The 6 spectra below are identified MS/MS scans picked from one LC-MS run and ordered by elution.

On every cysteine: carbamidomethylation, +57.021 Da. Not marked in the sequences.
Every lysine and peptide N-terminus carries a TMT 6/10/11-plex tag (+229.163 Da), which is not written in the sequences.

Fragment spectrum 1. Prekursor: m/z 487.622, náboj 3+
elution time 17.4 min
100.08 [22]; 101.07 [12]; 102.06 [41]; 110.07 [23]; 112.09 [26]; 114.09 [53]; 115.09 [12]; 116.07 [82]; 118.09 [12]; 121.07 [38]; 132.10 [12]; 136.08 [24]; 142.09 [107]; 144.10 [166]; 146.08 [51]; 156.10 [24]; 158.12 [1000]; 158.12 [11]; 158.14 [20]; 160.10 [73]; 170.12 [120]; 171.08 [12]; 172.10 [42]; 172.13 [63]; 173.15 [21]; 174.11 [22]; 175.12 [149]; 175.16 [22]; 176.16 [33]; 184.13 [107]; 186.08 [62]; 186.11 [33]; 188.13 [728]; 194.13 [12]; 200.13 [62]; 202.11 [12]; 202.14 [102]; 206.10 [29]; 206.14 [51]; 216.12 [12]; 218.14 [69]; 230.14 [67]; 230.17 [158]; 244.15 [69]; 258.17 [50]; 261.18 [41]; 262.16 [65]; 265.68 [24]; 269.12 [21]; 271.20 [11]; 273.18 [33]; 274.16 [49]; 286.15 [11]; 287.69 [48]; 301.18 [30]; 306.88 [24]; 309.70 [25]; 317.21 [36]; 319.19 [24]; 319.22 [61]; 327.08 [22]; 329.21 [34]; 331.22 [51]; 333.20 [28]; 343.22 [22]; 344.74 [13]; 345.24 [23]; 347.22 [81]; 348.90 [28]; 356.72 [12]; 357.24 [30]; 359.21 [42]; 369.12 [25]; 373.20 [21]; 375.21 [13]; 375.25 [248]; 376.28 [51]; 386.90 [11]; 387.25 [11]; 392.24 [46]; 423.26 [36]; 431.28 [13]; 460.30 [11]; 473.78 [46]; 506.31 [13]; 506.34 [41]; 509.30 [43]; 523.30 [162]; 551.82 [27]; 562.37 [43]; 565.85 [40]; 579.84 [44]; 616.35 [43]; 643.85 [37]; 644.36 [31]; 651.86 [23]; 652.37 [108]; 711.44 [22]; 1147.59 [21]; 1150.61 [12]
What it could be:
#1 EKEEAIQR, fairly high, 90%
Elemental formula: C57[13C]8H111N15[15N]2O20
From protein: Formin-like protein 2 (Fmnl2, A2APV2)
Position in protein: 457-464
Measured neutral mass: 1459.844 Da
Annotation: 175.12 y1 | 244.15 y4++ | 616.35 y5 | 373.20 y6++ | 551.82 y7++ | 359.21 b1 | 423.26 b3++ | 523.30 b5++ | 579.84 b6++ | 286.15 y2-NH3 | 331.22 a1 | 101.07 imm(Q) | 102.06 imm(E) | 112.09 imm(R-NH3) | 230.17 whole tag

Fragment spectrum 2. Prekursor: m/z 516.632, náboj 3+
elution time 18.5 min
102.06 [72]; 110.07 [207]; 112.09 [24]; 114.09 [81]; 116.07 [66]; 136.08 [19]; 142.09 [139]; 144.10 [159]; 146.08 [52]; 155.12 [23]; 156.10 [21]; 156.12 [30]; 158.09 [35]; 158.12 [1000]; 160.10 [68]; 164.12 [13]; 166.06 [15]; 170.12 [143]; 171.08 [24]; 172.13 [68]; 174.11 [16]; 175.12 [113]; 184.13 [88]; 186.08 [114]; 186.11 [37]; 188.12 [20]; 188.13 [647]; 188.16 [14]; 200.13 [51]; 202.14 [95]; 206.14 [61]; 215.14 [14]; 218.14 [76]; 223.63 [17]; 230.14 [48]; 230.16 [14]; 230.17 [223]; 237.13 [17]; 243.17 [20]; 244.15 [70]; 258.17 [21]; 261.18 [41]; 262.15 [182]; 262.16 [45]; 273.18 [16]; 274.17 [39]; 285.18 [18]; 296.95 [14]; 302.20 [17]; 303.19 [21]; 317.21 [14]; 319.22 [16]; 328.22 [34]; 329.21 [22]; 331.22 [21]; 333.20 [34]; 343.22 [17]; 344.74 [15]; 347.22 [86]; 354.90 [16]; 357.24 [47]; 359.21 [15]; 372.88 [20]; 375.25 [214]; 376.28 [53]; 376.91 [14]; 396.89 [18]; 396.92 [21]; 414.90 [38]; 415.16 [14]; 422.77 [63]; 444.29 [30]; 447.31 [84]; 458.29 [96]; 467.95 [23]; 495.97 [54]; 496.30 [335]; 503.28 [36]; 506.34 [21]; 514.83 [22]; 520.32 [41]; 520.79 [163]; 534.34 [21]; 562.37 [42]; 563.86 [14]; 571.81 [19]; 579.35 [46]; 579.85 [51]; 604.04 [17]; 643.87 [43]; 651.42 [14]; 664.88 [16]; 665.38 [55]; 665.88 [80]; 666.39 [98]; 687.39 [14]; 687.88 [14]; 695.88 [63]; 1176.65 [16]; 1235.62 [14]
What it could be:
#1 EKQAIEESR, fairly high, 90%
Elemental formula: C60[13C]8H116N16[15N]2O22
From protein: OTU domain-containing protein 4 (Otud4, B2RRE7)
Position in protein: 448-456
Measured neutral mass: 1546.874 Da
Annotation: 175.12 y1 | 262.15 y2 | 359.21 b1 | 422.77 b3++ | 458.29 b4++ | 514.83 b5++ | 579.35 b6++ | 643.87 b7++ | 687.39 b8++ | 158.09 y1-NH3 | 331.22 a1 | 102.06 imm(E) | 112.09 imm(R-NH3) | 230.17 whole tag | 579.85 b6++ iso1

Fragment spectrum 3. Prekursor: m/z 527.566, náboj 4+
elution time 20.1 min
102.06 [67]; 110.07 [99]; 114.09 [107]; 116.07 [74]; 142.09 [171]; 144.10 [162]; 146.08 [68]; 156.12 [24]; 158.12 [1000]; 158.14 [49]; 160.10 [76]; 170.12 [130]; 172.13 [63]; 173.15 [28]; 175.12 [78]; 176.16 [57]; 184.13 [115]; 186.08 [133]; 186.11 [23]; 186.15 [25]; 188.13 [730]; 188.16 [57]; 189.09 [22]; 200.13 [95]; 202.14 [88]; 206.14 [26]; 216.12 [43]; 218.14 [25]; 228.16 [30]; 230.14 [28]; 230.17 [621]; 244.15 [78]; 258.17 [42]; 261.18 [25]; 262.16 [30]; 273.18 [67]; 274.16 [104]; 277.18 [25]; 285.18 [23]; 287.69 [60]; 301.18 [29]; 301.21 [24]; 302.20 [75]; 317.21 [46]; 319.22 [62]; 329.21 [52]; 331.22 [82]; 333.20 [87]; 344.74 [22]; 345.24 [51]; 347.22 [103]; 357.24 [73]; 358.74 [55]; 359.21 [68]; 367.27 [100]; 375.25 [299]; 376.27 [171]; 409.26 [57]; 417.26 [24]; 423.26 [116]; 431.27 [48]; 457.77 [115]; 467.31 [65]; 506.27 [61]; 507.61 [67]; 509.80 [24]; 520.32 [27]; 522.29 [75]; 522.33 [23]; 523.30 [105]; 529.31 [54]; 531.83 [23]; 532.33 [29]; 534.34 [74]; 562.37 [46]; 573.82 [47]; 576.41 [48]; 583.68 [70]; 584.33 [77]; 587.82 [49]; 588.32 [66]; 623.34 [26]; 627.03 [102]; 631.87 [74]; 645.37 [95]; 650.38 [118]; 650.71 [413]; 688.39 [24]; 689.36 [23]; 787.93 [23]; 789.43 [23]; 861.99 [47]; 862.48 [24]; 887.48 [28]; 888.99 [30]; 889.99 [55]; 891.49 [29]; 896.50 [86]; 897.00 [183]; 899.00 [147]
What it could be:
#1 EKEAEEAEKK, fairly high, 90%
Elemental formula: C81[13C]16H163N17[15N]4O29
From protein: RWD domain-containing protein 1 (Rwdd1, Q9CQK7)
Position in protein: 130-139
Measured neutral mass: 2106.235 Da
Annotation: 376.27 y1 | 367.27 y2++ | 467.31 y4++ | 531.83 y5++ | 631.87 y7++ | 583.68 y9+++ | 359.21 b1 | 358.74 b2++ | 423.26 b3++ | 523.30 b5++ | 587.82 b6++ | 623.34 b7++ | 331.22 a1 | 102.06 imm(E) | 230.17 whole tag | 532.33 y5++ iso1 | 588.32 b6++ iso1

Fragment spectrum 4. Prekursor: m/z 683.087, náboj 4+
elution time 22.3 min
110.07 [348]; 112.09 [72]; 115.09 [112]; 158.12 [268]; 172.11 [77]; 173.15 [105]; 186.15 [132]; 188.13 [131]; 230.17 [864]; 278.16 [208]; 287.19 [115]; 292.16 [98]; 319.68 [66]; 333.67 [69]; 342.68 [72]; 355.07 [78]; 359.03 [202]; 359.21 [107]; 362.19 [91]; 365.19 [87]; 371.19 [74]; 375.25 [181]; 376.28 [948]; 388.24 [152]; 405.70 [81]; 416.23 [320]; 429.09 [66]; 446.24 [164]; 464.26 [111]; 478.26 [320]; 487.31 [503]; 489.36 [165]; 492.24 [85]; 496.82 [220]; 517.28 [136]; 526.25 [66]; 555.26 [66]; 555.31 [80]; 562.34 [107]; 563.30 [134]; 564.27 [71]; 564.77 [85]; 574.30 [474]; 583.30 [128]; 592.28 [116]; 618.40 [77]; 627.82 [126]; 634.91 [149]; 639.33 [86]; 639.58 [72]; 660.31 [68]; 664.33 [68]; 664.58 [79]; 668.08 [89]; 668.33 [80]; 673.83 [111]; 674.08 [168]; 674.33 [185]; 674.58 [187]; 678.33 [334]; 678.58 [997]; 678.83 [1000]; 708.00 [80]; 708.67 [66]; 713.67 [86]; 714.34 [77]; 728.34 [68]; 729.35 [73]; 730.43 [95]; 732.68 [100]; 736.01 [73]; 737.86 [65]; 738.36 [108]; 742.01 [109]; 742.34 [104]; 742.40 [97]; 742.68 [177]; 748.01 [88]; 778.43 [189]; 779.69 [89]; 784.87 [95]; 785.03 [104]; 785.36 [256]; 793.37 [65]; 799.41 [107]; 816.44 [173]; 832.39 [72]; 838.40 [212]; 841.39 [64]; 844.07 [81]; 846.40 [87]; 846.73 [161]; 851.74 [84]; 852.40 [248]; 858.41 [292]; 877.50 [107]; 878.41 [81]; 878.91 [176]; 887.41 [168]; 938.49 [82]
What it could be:
#1 ESHTGSGQNVSDGHTEVCEIK, high, 99%
Elemental formula: C106[13C]8H183N31[15N]2O42S
From protein: Uncharacterized protein C4orf54 homolog (E0CYV9)
Position in protein: 894-914
Measured neutral mass: 2728.319 Da
Annotation: 376.28 y1 | 489.36 y2 | 618.40 y3 | 778.43 y4 | 877.50 y5 | 359.21 b1 | 446.24 b2 | 583.30 b3 | 292.16 b3++ | 342.68 b4++ | 371.19 b5++ | 564.27 b9++ | 785.36 b20+++ | 333.67 b4-H2O++ | 362.19 b5-H2O++ | 405.70 b6-H2O++ | 555.26 b9-H2O++ | 555.31 a3 | 678.58 parent-H2O++++ | 678.83 parent-NH3++++ | 110.07 imm(H) | 230.17 whole tag | 564.77 b9++ iso1

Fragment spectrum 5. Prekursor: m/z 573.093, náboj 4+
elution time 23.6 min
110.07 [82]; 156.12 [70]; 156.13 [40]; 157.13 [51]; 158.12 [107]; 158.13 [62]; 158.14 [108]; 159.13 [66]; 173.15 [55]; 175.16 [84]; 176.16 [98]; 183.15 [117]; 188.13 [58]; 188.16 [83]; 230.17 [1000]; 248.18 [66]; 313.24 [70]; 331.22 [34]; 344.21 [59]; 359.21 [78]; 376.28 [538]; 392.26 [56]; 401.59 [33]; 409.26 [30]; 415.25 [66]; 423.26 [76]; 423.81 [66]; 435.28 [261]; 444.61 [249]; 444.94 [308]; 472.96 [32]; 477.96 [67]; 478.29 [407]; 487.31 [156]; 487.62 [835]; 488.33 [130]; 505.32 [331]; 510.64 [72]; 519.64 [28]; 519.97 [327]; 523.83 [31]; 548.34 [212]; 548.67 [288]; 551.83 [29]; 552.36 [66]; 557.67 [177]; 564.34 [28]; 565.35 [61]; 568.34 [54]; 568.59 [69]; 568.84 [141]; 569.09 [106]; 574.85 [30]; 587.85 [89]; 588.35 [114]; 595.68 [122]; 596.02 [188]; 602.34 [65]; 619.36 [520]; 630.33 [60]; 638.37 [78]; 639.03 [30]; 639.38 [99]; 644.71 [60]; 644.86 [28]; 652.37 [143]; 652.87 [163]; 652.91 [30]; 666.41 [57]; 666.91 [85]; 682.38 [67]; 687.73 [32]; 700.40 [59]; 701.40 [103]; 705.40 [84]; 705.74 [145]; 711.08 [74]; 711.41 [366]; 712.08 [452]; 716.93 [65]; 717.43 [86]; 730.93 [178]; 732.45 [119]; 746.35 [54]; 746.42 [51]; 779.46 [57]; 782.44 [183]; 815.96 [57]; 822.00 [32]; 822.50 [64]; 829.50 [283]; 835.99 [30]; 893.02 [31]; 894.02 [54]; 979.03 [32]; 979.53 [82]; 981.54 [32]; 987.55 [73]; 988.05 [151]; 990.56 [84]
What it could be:
#1 EKEKEEPLNEK, high, 99%
Elemental formula: C90[13C]16H177N19[15N]4O31
From protein: Mitochondrial inner membrane m-AAA protease component AFG3L2 (Afg3l2, Q8JZQ2)
Position in protein: 789-799
Measured neutral mass: 2288.343 Da
Annotation: 376.28 y1 | 505.32 y2 | 619.36 y3 | 732.45 y4 | 829.50 y5 | 415.25 y5++ | 359.21 b1 | 423.26 b3++ | 401.59 b4+++ | 666.41 b5++ | 444.61 b5+++ | 730.93 b6++ | 487.62 b6+++ | 779.46 b7++ | 519.97 b7+++ | 835.99 b8++ | 557.67 b8+++ | 893.02 b9++ | 595.68 b9+++ | 487.31 y2-H2O | 602.34 y3-NH3 | 331.22 a1 | 568.59 parent-H2O++++ | 568.84 parent-NH3++++ | 230.17 whole tag | 444.94 b5+++ iso1 | 569.09 parent-NH3++++ iso1 | 596.02 b9+++ iso1 | 666.91 b5++ iso1

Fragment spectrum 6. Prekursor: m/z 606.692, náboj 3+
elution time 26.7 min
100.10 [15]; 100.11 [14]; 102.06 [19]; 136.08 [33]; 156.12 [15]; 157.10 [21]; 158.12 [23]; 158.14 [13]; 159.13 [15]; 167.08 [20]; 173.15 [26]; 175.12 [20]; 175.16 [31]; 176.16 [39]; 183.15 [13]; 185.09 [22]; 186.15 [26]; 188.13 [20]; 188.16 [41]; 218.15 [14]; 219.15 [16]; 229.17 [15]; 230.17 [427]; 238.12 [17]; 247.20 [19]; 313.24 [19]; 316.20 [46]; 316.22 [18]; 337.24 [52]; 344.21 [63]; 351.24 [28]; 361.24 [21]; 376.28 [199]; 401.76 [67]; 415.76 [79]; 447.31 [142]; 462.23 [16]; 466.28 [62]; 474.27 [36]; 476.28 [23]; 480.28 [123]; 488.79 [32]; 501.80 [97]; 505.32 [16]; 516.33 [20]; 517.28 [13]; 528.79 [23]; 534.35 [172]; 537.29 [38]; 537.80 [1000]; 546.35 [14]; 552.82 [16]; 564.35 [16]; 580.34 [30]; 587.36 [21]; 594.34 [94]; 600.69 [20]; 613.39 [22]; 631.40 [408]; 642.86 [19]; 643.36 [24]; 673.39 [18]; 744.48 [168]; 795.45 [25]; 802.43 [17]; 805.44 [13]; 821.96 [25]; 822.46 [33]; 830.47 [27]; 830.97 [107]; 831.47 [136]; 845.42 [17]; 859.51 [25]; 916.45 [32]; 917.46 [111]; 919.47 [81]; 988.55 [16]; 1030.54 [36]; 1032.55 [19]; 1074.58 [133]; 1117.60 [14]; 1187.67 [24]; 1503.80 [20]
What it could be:
#1 NKEEDLPSAK, high, 99%
Elemental formula: C71[13C]12H139N16[15N]3O25
From protein: Endoplasmic reticulum lectin 1 (Erlec1, Q8VEH8)
Position in protein: 291-300
Measured neutral mass: 1817.054 Da
Annotation: 376.28 y1 | 447.31 y2 | 534.35 y3 | 631.40 y4 | 316.20 y4++ | 744.48 y5 | 859.51 y6 | 988.55 y7 | 1117.60 y8 | 344.21 b1 | 351.24 b2++ | 415.76 b3++ | 480.28 b4++ | 1074.58 b5 | 537.80 b5++ | 1187.67 b6 | 594.34 b6++ | 642.86 b7++ | 516.33 y3-H2O | 613.39 y4-H2O | 528.79 b5-H2O++ | 316.22 a1 | 600.69 parent-H2O+++ | 157.10 internal PS-CO | 167.08 internal PS-H2O | 185.09 internal PS | 102.06 imm(E) | 230.17 whole tag | 643.36 b7++ iso1

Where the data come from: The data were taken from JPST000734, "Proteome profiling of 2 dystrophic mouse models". This one is from Mus musculus. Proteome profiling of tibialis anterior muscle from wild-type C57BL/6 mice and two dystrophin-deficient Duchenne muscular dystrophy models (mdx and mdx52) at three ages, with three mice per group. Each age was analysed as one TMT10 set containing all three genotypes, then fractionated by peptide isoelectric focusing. Recorded for this sample: strain: C57BL/6 background; material: tibialis anterior muscle; health: mixed: healthy and Duchenne muscular dystrophy models; multiplexed genotypes: wild type, mdx, mdx52 (3 mice each); fraction: IEF fraction 65. Enzymatic digestion was performed using trypsin. Spectra from Q Exactive, fragmentation method HCD.